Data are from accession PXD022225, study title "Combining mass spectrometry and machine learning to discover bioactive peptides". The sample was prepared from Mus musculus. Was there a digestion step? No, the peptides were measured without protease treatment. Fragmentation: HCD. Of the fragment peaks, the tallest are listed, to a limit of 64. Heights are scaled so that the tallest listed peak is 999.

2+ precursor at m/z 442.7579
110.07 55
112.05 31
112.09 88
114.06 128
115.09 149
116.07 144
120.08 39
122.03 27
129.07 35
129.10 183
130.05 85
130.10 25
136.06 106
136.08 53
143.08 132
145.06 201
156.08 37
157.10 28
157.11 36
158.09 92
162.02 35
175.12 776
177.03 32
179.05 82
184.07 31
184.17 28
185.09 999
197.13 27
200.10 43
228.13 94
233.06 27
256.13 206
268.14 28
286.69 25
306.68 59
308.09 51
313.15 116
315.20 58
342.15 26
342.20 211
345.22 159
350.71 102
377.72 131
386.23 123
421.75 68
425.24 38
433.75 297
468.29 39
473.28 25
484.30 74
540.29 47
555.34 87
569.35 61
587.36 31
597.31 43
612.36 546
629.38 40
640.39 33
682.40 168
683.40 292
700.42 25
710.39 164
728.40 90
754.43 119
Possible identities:
  [Acetyl]-AAAGARGLR - 0.99
Elemental formula: C36H65N15O11; Precursor mass error: +2.8 ppm; Bond coverage: 7 of 8; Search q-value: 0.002; Source protein: Mitochondrial pyruvate carrier 2 (Mpc2, Q9D023); Precursor neutral mass: 883.501 Da; Residues the ladder does not order: A5-R6
What each peak is: y1 +R 175.12 | y3 +GL 345.22 | y5++ +AR 286.69 | y6 +G 629.38 | y6++ 315.20 | y7 +A 700.42 | y7++ 350.71 | y8++ +A 386.23 | b1 +[Acetyl]-A 114.06 | b2 +A 185.09 | b3 +A 256.13 | b4 +G 313.15 | b6 +AR 540.29 | b7 +G 597.31 | b8 +L 710.39 | y1-H2O 157.11 | y1-NH3 158.09 | y4-NH3 484.30 | y5-NH3 555.34 | y6-NH3 612.36 | y6-NH3++ 306.68 | y7-NH3 683.40 | y7-NH3++ 342.20 | y8-NH3 754.43 | y8-NH3++ 377.72 | a2 157.10 | a3 228.13 | a8 682.40 | parent-H2O++ 433.75 | internal AA-CO 115.09 | internal AG 129.07 | internal AA 143.08 | internal AAG 200.10 | R-NH3 immonium 112.09